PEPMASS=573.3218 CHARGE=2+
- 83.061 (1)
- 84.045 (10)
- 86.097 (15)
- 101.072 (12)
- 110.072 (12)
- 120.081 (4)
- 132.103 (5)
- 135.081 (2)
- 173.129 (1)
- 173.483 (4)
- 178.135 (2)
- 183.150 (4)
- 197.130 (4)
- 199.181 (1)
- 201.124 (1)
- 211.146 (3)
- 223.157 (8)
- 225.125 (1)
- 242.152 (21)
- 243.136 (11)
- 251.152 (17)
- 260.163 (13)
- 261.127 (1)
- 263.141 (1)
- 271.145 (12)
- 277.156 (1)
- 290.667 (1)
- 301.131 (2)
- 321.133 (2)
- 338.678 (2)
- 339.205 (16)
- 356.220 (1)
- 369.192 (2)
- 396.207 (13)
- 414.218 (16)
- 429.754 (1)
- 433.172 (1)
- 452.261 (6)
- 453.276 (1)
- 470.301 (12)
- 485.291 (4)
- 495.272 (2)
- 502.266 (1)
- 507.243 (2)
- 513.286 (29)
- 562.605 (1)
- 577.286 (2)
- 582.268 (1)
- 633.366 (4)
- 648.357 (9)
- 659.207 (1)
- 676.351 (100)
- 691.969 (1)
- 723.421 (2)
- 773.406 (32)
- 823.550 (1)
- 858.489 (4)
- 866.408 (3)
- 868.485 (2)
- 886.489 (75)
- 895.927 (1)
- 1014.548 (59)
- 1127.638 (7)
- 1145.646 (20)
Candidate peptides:
#1 HLYVYPLQL, firm
Molecular formula: C57H84N12O13
Mass error: +0.8 ppm
From protein: Dedicator of cytokinesis protein 11 (DOCK11, Q5JSL3)
Position in protein: 642-650
Taxon: Homo sapiens
Measured neutral mass: 1144.629 Da
Identified fragments:
| m/z | ion |
|---|---|
| 676.351 | b5 |
| 886.489 | b7 |
| 1014.548 | b8 |
| 773.406 | b6 |
| 513.286 | b4 |
| 242.152 | y2-H2O |
| 1145.646 | parent |
| 251.152 | b2 |
| 414.218 | b3 |
| 339.205 | PLQ internal |
| 86.097 | immonium L/I |
| 396.207 | b3-H2O |
| 260.163 | y2 |
| 101.072 | immonium Q |
| 470.301 | y4 |
| 110.072 | immonium H |
| 243.136 | y2-NH3 |
| 84.045 | immonium Q-NH3 |
| 648.357 | a5 |
| 223.157 | a2 |
| 132.103 | y1 |
| 183.150 | PL-CO internal |
| 858.489 | a7 |
| 485.291 | a4 |
| 633.366 | y5 |
| 211.146 | PL internal |
| 338.678 | b5++ |
| 868.485 | b7-H2O |
| 495.272 | b4-H2O |
| 277.156 | LY internal |
| 453.276 | y4-NH3 |
| 263.141 | YV internal |
| 261.127 | YP internal |
| 356.220 | y3-NH3 |

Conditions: Sample from Homo sapiens. The sample: run type: fraction series; strain: SK-N-MC expressing HLA-A*02:01; material: cells; health: Ewing sarcoma; treatment: untreated; extract: HLA class I peptides (bb7.2 immunoprecipitation); fraction: 4. Keep in mind that nobody digested this sample with a protease before measuring it. Instrument | Orbitrap Fusion.